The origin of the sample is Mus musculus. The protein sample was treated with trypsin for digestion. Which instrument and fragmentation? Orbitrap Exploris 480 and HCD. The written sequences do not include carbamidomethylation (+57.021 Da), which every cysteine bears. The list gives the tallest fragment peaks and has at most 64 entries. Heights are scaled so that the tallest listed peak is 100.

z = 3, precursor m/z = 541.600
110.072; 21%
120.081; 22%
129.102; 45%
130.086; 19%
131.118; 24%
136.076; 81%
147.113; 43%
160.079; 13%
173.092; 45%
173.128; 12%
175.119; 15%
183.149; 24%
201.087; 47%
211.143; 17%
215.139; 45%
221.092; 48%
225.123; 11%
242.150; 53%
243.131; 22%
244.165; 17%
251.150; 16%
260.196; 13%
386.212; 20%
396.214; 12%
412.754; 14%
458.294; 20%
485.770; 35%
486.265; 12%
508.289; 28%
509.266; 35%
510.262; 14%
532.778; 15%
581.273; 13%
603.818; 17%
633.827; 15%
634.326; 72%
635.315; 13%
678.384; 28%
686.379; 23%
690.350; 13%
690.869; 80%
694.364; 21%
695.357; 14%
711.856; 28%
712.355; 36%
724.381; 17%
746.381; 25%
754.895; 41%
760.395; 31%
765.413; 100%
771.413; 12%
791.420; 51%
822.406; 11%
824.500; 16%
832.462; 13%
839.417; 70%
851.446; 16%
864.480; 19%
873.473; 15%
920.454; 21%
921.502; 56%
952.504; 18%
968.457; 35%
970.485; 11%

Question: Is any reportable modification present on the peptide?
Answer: No reportable modification.

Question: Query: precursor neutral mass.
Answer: (m/z − 1.00728) × 3 = 1621.778 Da.

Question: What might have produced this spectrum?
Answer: AETDTGKEPWGLYR
Match confidence: very high, 99%

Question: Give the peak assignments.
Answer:
imm. Y: 136.076
a2: 173.092
y1: 175.119
b2: 201.087
y6²⁺: 396.214
y4: 508.289
y10²⁺: 603.818
y5: 694.364
y12²⁺: 711.856
y12²⁺+i: 712.355
y6: 791.420

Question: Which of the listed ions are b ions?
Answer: b2.

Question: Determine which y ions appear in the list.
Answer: y1, y4, y5, y6, y10 and y12.

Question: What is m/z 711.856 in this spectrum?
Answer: That peak, m/z 711.856, is y12²⁺: the last 12 residues (TDTGKEPWGLYR), charge 2+.

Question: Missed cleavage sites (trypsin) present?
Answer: The chain stayed uncut after K7, which makes 1.